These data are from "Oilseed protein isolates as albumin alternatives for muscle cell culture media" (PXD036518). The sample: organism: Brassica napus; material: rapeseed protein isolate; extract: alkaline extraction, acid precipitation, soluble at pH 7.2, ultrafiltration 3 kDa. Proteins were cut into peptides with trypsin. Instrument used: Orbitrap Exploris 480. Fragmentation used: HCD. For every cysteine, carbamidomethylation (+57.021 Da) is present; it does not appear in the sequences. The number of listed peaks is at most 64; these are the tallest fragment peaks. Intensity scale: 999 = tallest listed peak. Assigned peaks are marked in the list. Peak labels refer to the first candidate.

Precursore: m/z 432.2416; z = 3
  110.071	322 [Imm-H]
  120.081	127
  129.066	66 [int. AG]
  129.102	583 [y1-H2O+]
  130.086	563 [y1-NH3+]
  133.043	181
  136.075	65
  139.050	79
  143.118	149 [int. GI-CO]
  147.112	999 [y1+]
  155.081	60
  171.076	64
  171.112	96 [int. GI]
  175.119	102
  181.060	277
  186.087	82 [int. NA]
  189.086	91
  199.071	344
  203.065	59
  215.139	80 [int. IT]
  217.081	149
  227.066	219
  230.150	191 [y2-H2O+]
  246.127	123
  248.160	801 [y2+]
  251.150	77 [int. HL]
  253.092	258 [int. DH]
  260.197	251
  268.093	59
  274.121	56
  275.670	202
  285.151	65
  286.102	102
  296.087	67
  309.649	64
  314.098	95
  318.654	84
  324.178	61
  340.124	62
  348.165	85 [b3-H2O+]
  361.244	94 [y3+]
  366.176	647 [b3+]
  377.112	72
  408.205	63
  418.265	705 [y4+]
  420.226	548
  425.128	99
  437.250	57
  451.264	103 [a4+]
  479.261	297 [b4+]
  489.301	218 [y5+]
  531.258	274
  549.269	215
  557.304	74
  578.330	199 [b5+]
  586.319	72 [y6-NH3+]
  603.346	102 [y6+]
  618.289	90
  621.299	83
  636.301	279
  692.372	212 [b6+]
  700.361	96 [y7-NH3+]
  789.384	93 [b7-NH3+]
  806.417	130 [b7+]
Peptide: LDHLVNNAGITK
Probability correct: 99%
Modified residues: none | Mass error: -0.9 ppm | Residues whose order the peaks leave open: L1-H3